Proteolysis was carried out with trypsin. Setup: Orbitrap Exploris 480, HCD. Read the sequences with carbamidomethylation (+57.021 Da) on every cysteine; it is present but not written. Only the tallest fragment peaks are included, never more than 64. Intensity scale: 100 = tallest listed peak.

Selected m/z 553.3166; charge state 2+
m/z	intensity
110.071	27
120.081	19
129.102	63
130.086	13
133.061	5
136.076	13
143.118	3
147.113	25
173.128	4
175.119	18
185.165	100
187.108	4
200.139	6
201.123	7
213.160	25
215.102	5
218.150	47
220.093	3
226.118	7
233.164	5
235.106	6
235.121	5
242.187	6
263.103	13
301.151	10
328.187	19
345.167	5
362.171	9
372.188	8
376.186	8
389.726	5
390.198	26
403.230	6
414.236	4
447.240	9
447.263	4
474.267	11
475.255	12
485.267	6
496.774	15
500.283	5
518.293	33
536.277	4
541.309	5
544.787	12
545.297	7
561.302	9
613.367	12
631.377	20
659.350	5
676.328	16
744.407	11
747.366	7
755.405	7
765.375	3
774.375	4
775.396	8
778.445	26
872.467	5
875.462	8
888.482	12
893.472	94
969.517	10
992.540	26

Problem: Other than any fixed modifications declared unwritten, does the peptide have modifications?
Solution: None to report.

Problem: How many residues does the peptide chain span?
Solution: Number of residues: 10.

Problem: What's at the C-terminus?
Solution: The residue is lysine (K).

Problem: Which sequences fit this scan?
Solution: IVDFIKGDAK
Estimated probability: 0.99

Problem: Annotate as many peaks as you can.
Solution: 147.113 is y1; 218.150 is y2; 390.198 is y4; 518.293 is y5; 631.377 is y6; 778.445 is y7; 389.726 is y7^2; 893.472 is y8; 447.240 is y8^2; 992.540 is y9; 496.774 is y9^2; 213.160 is b2; 328.187 is b3; 475.255 is b4; 888.482 is b8; 129.102 is y1-18; 130.086 is y1-17; 200.139 is y2-18; 201.123 is y2-17; 372.188 is y4-18; 500.283 is y5-18; 613.367 is y6-18; 875.462 is y8-18; 185.165 is a2; 447.263 is a4; 187.108 is internal VD-28; 215.102 is internal VD; 235.106 is internal DF-28; 242.187 is internal IK; 263.103 is internal DF; 301.151 is internal KGD; 362.171 is internal VDF; 376.186 is internal DFI; 414.236 is internal IKGD; 120.081 is imm(F)